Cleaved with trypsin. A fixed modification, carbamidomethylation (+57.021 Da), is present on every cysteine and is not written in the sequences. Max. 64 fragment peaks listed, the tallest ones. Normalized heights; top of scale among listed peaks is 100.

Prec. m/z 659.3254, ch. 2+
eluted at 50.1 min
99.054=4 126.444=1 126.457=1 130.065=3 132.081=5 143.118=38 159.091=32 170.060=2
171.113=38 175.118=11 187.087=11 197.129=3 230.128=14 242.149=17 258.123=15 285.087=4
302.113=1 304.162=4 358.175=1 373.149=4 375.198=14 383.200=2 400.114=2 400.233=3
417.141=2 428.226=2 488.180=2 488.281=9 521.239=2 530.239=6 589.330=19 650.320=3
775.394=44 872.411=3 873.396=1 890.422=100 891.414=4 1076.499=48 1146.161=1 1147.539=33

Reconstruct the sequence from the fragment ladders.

Precursor neutral mass is 1316.636 Da (m/z 659.3254, charge state 2+).

y ladder from the C-terminus, baseline water + proton = 19.018:
y1 175.118: +156.100 = R
y2 304.162: +129.044 = E
y3 375.198: +71.036 = A
y4 488.281: +113.083 = L/I
y5 589.330: +101.049 = T
y ion 775.394: +186.064 = a gap (could be W, or A + D, or E + G, in either order)
y ion 890.422: +115.028 = D
y ion 1076.499: +186.077 = W
y ion 1147.539: +71.040 = A
Spacing between the final y ion and MH+: 170.10 = a gap (could be A + V, or G + L/I, in either order)

Beginning at a proton (1.007), read the b ions from the N-terminus:
b2 171.113: +170.106 = a gap (could be A + V, or G + L/I, in either order)
b3 242.149: +71.036 = A
b4 428.226: +186.077 = W

The steps fix <gap 170.106>AWD<gap 186.064>TLAER, where a mass stands for residues that they leave open. Read L as L or I.

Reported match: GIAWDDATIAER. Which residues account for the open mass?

The gap of 170.106 is GI, calculated 170.106.
The gap of 186.064 is DA, calculated 186.064.
Calculated mass 1316.636 Da; observed 1316.636 Da.

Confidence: 0.99
Peak annotations:
* 143.118 = a2
* 159.091 = imm(W)
* 171.113 = b2
* 175.118 = y1
* 230.128 = internal-AW-CO
* 242.149 = b3
* 258.123 = internal-AW
* 302.113 = internal-WD
* 304.162 = y2
* 358.175 = y3-NH3
* 373.149 = internal-AWD
* 375.198 = y3
* 400.233 = a4
* 417.141 = internal-WDD
* 428.226 = b4
* 488.180 = internal-AWDD
* 488.281 = y4
* 530.239 = y9-NH3²⁺
* 589.330 = y5
* 650.320 = precursor-H2O²⁺
* 775.394 = y7
* 872.411 = y8-H2O
* 873.396 = y8-NH3
* 890.422 = y8
* 1076.499 = y9
* 1147.539 = y10